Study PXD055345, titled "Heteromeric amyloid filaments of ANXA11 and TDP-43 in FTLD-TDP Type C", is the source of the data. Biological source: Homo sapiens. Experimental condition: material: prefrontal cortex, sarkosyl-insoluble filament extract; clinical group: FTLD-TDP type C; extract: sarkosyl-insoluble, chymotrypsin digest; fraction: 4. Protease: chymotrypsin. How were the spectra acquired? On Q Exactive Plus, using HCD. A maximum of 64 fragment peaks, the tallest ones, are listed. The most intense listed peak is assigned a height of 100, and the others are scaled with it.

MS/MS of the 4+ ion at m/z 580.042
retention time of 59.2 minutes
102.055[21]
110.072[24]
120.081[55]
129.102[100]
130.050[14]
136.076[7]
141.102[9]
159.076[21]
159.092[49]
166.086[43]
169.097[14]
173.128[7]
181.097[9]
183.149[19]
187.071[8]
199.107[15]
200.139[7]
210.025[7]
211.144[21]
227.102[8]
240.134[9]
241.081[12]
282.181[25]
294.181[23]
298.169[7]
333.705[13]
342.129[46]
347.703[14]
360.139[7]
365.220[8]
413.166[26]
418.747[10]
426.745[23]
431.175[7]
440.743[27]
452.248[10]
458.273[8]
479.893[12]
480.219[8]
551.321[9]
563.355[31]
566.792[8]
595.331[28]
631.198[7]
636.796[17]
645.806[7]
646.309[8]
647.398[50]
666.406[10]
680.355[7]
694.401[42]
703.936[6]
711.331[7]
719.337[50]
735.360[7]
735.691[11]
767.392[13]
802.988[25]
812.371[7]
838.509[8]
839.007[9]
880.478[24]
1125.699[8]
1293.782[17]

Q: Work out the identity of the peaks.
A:
m/z 166.086: y1
m/z 294.181: y2
m/z 365.220: y3
m/z 452.248: y4
m/z 551.321: y5
m/z 719.337: y12^2+
m/z 479.893: y12^3+
m/z 812.371: y13^2+
m/z 735.360: y18^3+
m/z 458.273: b4
m/z 595.331: b5
m/z 298.169: b5^2+
m/z 694.401: b6
m/z 347.703: b6^2+
m/z 880.478: b7
m/z 440.743: b7^2+
m/z 173.128: a2
m/z 666.406: a6
m/z 342.129: int PED
m/z 102.055: imm. E
m/z 110.072: imm. H
m/z 120.081: imm. F
m/z 159.092: imm. W
m/z 735.691: y18^3+ 13C

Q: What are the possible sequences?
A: ISTRHVWPEDC[Carbamidomethyl]EQKVSAKF [0.99]

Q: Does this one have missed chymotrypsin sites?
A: No missed sites.

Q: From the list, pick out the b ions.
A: b4, b5, b6 and b7.

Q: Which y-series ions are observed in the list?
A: y1, y2, y3, y4, y5, y12, y13 and y18.

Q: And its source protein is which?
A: Threonine synthase-like 1 (THNSL1, Q8IYQ7), residues 232 to 250.